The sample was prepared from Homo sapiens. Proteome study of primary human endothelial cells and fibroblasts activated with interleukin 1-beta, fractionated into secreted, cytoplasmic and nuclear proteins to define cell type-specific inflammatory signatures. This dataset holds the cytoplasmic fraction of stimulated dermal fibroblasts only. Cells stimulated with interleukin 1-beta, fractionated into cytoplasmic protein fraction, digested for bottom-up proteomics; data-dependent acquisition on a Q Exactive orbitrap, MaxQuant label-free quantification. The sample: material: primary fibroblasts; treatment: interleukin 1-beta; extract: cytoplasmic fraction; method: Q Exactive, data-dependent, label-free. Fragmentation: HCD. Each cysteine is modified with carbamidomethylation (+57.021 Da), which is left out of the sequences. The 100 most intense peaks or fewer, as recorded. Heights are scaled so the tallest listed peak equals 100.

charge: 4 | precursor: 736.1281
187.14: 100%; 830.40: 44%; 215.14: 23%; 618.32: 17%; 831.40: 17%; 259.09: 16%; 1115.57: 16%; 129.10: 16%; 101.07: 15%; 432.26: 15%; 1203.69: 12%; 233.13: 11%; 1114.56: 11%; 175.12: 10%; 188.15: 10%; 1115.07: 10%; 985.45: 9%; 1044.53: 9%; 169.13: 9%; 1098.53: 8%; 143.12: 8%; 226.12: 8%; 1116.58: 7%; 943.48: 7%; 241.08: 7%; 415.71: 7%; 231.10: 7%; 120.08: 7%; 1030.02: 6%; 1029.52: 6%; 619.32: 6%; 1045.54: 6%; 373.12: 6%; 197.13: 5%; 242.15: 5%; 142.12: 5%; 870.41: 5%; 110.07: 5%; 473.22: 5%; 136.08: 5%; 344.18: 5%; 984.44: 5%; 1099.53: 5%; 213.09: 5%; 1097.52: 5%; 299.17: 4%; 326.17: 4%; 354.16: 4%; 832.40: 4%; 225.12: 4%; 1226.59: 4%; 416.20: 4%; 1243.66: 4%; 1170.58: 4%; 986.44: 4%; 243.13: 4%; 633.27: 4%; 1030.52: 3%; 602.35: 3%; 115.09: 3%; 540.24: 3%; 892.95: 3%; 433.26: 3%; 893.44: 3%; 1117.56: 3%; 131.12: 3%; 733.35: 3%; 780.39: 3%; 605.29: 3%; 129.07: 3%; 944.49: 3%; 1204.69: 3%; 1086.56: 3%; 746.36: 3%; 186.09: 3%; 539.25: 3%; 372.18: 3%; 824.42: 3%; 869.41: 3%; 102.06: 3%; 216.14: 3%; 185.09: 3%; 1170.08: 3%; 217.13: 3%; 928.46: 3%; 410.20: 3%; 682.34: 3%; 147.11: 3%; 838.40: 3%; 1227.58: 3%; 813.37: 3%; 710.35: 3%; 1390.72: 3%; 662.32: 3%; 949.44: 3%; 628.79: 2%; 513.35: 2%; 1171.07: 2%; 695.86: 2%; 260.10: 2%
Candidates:
#1 TIEEIQGLTTAHEQFKATLPDADKER (99%)
PTMs: none
Error: +0.1 ppm
Intensity explained: 74%
Protein's organism: Homo sapiens
Measured neutral mass: 2940.483 Da
Assignments: [(175.12, "y1"), (432.26, "y3"), (618.32, "y5"), (733.35, "y6"), (830.40, "y7"), (415.71, "y7^2"), (943.48, "y8"), (1044.53, "y9"), (1115.57, "y10"), (1243.66, "y11"), (1390.72, "y12"), (695.86, "y12^2"), (824.42, "y14^2"), (892.95, "y15^2"), (928.46, "y16^2"), (1029.52, "y18^2"), (1114.56, "y20^2"), (215.14, "b2"), (344.18, "b3"), (473.22, "b4"), (1086.56, "b10"), (813.37, "y7-NH3"), (1098.53, "y10-NH3"), (1170.08, "y21-NH3^2"), (197.13, "b2-H2O"), (326.17, "b3-H2O"), (187.14, "a2"), (185.09, "internal PD-CO"), (186.09, "internal QG"), (213.09, "internal PD"), (225.12, "internal IE-H2O"), (231.10, "internal EE-CO"), (241.08, "internal EE-H2O"), (242.15, "internal IQ"), (243.13, "internal IE"), (259.09, "internal EE"), (299.17, "internal IQG"), (354.16, "internal IEE-H2O"), (372.18, "internal IEE"), (101.07, "imm(Q)"), (102.06, "imm(E)"), (110.07, "imm(H)"), (120.08, "imm(F)"), (188.15, "a2 isotope"), (216.14, "b2 isotope"), (260.10, "internal EE isotope"), (416.20, "y7^2 isotope"), (433.26, "y3 isotope"), (619.32, "y5 isotope"), (831.40, "y7 isotope"), (832.40, "y7 2nd isotope"), (893.44, "y15^2 isotope"), (944.49, "y8 isotope"), (1030.02, "y18^2 isotope"), (1030.52, "y18^2 2nd isotope"), (1045.54, "y9 isotope"), (1099.53, "y10-NH3 isotope"), (1115.07, "y20^2 isotope"), (1116.58, "y10 isotope"), (1170.58, "y21-NH3^2 isotope")]